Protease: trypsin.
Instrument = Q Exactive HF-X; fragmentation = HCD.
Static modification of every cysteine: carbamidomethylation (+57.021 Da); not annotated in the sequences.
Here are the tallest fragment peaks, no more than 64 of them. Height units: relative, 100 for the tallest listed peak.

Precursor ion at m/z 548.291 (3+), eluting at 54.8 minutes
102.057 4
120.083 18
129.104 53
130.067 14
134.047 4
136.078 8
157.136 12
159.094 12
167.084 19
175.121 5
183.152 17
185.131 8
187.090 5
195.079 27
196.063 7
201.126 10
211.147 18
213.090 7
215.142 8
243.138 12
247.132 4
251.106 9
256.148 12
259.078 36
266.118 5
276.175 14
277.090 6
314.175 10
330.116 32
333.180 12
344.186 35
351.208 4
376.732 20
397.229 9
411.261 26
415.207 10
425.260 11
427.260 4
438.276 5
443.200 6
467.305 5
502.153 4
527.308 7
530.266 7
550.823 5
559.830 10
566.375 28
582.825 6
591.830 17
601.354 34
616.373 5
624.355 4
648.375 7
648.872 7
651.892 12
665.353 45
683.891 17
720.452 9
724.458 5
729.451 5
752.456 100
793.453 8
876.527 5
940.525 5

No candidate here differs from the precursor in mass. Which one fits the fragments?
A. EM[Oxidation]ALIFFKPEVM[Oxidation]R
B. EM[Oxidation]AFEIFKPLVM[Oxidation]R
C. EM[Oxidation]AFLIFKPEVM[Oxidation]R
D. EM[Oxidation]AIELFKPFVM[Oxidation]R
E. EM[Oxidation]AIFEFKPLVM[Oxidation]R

It's D: EM[Oxidation]AIELFKPFVM[Oxidation]R. Matched b and y ion counts: 5 for A, 4 for B, 4 for C, 11 for D and 5 for E.

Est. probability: 0.99
Explained peaks: 665.353 (y5), 259.078 (b2-18), 601.354 (y5-64), 330.116 (b3-18), 120.083 (imm F), 591.830 (y9(2+)), 683.891 (y11(2+)), 333.180 (y5(2+)), 651.892 (y11-64(2+)), 559.830 (y9-64(2+)), 314.175 (internal AIE), 397.229 (y6(2+)), 793.453 (y6), 527.308 (y8(2+)), 648.872 (y10(2+)+i), 648.375 (y10(2+)), 213.090 (b2-64), 582.825 (y9-18(2+)), 443.200 (b4-18), 277.090 (b2), 729.451 (y6-64), 175.121 (y1), 940.525 (y7), 876.527 (y7-64), 616.373 (y10-64(2+)), 102.057 (a1), 427.260 (internal AIEL)
Looks chimeric with: KPQIVWPLD (2+), giving 134.047 (y1), 247.132 (y2), 344.186 (y3), 467.305 (b4), 530.266 (y4), 566.375 (b5), 752.456 (b6)